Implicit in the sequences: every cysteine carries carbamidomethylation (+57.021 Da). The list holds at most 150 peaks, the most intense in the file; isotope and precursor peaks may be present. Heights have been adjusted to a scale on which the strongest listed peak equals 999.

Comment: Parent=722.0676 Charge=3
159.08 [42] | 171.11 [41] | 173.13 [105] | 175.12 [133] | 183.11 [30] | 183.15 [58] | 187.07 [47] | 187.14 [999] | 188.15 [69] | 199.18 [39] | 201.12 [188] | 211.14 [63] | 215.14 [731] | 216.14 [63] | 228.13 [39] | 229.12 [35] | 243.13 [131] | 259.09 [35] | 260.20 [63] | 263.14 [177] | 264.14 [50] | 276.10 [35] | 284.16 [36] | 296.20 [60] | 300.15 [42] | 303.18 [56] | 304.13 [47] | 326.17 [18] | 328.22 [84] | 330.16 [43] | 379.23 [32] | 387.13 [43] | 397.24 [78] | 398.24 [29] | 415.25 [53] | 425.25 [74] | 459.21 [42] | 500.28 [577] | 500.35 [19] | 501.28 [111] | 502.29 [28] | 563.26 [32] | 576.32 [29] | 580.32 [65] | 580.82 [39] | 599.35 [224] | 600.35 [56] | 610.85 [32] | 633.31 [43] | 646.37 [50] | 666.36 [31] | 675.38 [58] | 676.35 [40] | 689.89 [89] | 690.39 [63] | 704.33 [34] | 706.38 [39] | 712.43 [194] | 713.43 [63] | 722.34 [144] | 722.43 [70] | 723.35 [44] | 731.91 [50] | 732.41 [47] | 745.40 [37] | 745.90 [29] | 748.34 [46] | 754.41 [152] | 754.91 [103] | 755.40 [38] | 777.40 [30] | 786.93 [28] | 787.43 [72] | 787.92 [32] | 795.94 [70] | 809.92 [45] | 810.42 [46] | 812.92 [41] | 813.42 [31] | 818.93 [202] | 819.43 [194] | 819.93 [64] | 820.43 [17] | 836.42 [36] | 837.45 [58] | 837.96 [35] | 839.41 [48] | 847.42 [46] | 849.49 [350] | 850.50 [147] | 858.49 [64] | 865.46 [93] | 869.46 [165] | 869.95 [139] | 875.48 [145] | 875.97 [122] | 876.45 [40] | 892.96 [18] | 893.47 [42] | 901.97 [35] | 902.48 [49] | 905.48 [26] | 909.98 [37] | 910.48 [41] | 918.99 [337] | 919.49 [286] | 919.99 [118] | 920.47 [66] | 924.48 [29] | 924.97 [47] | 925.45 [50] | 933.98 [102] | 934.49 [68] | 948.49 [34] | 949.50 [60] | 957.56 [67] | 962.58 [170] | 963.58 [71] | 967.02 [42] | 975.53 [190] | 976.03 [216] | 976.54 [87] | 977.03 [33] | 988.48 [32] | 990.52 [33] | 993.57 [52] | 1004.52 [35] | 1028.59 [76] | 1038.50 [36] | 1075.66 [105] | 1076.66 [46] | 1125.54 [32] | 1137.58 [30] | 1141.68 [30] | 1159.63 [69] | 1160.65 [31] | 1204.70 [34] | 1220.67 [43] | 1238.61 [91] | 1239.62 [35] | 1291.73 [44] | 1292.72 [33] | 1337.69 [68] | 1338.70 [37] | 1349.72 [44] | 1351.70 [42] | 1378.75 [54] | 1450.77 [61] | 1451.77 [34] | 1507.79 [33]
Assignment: TLLSLEESSELLHLVPVER
Reliability: almost certain
Theoretical neutral mass: 2163.1787 Da | Precursor error: +1.0 ppm | Matched intensity: 64% | Bond coverage: 15 of 18 | Protein: Small subunit processome component 20 homolog (UTP20, O75691) | Precursor neutral mass: 2163.181 Da | Residues whose order the peaks leave open: T1-L2, P16-E18
Marked peaks: y1 = 175.12, y4 = 500.28, y5 = 599.35, y6 = 712.43, y7 = 849.49, y7++ = 425.25, y8 = 962.58, y9 = 1075.66, y10 = 1204.70, y11 = 1291.73, y11++ = 646.37, y12++ = 689.89, y13++ = 754.41, y14++ = 818.93, y15++ = 875.48, y16++ = 918.99, y17++ = 975.53, b2 = 215.14, b3 = 328.22, b4 = 415.25, y13-H2O++ = 745.40, y14-H2O++ = 809.92, y16-H2O++ = 909.98, y17-NH3++ = 967.02, b4-H2O = 397.24, a2 = 187.14, int. LS-CO = 173.13, int. LS-H2O = 183.11, int. LS = 201.12, int. VE = 229.12, int. LE = 243.13, int. EE = 259.09, int. VPV = 296.20, int. PVE = 326.17, int. SLE = 330.16, int. SLEE = 459.21, a2 isotope = 188.15, b2 isotope = 216.14, b4-H2O isotope = 398.24, y4 isotope = 501.28, y4 2nd isotope = 502.29, y5 isotope = 600.35, y12++ isotope = 690.39, y6 isotope = 713.43, y13-H2O++ isotope = 745.90, y13++ isotope = 754.91, y13++ 2nd isotope = 755.40, y14-H2O++ isotope = 810.42, y14++ isotope = 819.43, y14++ 2nd isotope = 819.93, y14++ 3rd isotope = 820.43, y7 isotope = 850.50, y15++ isotope = 875.97, y16-H2O++ isotope = 910.48, y16++ isotope = 919.49, y16++ 2nd isotope = 919.99, y8 isotope = 963.58, y17++ isotope = 976.03, y17++ 2nd isotope = 976.54, y9 isotope = 1076.66, y11 isotope = 1292.72

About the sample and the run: The analysed material came from Homo sapiens. The sample: material: cultured cells; medium: RPMI 1640 with 10% fetal calf serum. Ion dissociation was performed by HCD.